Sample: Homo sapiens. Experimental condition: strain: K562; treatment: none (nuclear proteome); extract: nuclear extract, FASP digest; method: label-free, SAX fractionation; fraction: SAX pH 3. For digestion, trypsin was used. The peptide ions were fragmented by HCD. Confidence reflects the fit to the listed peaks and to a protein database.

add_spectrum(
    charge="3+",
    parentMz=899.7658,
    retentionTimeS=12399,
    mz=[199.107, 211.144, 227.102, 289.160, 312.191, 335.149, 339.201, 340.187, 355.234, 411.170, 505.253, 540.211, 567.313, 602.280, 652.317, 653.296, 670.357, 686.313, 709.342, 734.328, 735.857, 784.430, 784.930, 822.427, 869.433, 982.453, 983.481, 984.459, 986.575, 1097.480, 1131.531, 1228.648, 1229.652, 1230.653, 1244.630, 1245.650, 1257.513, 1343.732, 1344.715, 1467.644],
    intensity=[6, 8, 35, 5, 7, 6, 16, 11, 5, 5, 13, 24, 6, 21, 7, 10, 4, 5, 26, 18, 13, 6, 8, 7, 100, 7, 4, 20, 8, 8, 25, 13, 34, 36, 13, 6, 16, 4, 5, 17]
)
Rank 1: GYTN(+0.98)GPILLAQTPIC(+57.02)DC(+57.02)LGFGIC(+57.02)R
Estimated confidence: 85%
Not ruled out: none close
Formula: C117H185N31O36S3
Theoretical neutral mass: 2696.2761 Da
Precursor error: -0.2 ppm
Explained intensity: 23%
Species: Homo sapiens
Precursor neutral mass: 2696.276 Da
Order not fixed by the main ion series: G1-T12, P13-I14, G21-I22, C23-R24
Ion assignments:
TPI internal: 312.191
y2: 335.149
y4: 505.253
y5: 652.317
b7-H2O: 686.313
y6: 709.342
y12 2+: 734.328
y7: 822.427
y8: 982.453
y9: 1097.480
y10: 1257.513
y12: 1467.644